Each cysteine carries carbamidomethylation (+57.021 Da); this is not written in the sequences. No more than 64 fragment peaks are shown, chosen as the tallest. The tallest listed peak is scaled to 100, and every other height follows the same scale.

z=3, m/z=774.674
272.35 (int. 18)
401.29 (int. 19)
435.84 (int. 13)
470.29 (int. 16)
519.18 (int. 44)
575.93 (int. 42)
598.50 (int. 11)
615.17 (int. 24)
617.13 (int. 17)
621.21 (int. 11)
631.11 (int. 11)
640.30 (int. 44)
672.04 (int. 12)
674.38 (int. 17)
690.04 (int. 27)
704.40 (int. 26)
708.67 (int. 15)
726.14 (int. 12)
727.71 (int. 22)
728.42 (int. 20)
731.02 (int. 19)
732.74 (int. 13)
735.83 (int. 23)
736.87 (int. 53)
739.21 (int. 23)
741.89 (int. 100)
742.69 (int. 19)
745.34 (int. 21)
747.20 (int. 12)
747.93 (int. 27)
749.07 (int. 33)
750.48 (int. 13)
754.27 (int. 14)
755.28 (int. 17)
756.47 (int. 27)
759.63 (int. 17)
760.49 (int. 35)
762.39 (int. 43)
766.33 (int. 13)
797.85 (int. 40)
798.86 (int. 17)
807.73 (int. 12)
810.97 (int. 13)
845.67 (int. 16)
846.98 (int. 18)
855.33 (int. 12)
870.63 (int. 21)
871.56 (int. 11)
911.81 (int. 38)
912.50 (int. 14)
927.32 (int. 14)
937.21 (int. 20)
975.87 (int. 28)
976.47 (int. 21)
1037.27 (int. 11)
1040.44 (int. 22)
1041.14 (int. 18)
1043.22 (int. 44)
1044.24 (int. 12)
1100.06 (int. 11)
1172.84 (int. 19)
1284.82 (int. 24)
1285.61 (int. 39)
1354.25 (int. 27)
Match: [Acetyl]-AEEQDLSEVELS[Phospho]PVGSEEPR (prob. 99%)
Source protein: Transcription factor SOX-10 (Sox10, Q04888)
Residues: 2-21
Species: Mus musculus
Residues whose order the peaks leave open: A1-E2, P13-V14, S16-E17, P19-R20
Peak annotations:
272.35 (int. 18) [y2]
401.29 (int. 19) [y3]
435.84 (int. 13) [y8++]
470.29 (int. 16) [unknown]
519.18 (int. 44) [y9++]
575.93 (int. 42) [y10++]
598.50 (int. 11) [unknown]
615.17 (int. 24) [b5]
617.13 (int. 17) [y5]
621.21 (int. 11) [unknown]
631.11 (int. 11) [unknown]
640.30 (int. 44) [y11++]
672.04 (int. 12) [unknown]
674.38 (int. 17) [y6]
690.04 (int. 27) [y12++]
704.40 (int. 26) [unknown]
708.67 (int. 15) [unknown]
726.14 (int. 12) [unknown]
727.71 (int. 22) [unknown]
728.42 (int. 20) [b6]
731.02 (int. 19) [unknown]
732.74 (int. 13) [unknown]
735.83 (int. 23) [unknown]
736.87 (int. 53) [unknown]
739.21 (int. 23) [unknown]
741.89 (int. 100) [p-H3PO4+++]
742.69 (int. 19) [unknown]
745.34 (int. 21) [unknown]
747.20 (int. 12) [unknown]
747.93 (int. 27) [unknown]
749.07 (int. 33) [y14-H3PO4++]
750.48 (int. 13) [unknown]
754.27 (int. 14) [y13++]
755.28 (int. 17) [y7-H2O]
756.47 (int. 27) [unknown]
759.63 (int. 17) [unknown]
760.49 (int. 35) [unknown]
762.39 (int. 43) [unknown]
766.33 (int. 13) [b13-H2O++]
797.85 (int. 40) [y14++]
798.86 (int. 17) [unknown]
807.73 (int. 12) [unknown]
810.97 (int. 13) [unknown]
845.67 (int. 16) [unknown]
846.98 (int. 18) [unknown]
855.33 (int. 12) [unknown]
870.63 (int. 21) [y8]
871.56 (int. 11) [y8 iso1]
911.81 (int. 38) [y16++]
912.50 (int. 14) [unknown]
927.32 (int. 14) [b8-NH3 or y17-H3PO4++]
937.21 (int. 20) [unknown]
975.87 (int. 28) [y17++]
976.47 (int. 21) [unknown]
1037.27 (int. 11) [y9]
1040.44 (int. 22) [y18++]
1041.14 (int. 18) [unknown]
1043.22 (int. 44) [b9]
1044.24 (int. 12) [b9 iso1]
1100.06 (int. 11) [unknown]
1172.84 (int. 19) [unknown]
1284.82 (int. 24) [unknown]
1285.61 (int. 39) [b11]
1354.25 (int. 27) [unknown]

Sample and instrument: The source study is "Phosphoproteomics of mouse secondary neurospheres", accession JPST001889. This sample is of Mus musculus origin. The protease used was trypsin. For these measurements the instrument was LTQ Orbitrap. Fragment masses are of low resolution, good to about 0.5 m/z.